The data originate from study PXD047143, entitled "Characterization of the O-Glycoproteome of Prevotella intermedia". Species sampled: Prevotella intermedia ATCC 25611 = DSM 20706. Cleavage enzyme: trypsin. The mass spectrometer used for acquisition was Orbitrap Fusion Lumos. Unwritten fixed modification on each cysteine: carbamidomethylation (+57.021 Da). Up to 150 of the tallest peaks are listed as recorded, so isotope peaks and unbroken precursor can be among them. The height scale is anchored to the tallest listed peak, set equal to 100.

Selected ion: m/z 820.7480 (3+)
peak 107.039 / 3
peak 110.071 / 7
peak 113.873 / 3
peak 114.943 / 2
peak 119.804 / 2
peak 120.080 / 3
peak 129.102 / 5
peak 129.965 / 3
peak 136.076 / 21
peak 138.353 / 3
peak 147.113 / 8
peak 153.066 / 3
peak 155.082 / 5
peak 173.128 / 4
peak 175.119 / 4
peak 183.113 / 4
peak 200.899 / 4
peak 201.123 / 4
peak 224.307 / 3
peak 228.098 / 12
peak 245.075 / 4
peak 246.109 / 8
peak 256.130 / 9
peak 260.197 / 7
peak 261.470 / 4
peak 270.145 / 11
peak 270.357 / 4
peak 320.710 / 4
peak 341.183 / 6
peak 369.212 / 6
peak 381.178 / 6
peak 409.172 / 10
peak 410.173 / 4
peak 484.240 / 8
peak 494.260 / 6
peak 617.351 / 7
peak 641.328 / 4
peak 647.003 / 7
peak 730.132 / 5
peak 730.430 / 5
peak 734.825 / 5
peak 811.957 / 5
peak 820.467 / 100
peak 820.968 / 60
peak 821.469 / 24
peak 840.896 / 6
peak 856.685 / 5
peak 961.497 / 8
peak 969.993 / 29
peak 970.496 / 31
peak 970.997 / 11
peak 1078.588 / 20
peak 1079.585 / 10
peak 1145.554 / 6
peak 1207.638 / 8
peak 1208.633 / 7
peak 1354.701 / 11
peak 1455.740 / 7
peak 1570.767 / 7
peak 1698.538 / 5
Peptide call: not identified
Observed mass: 2459.222 Da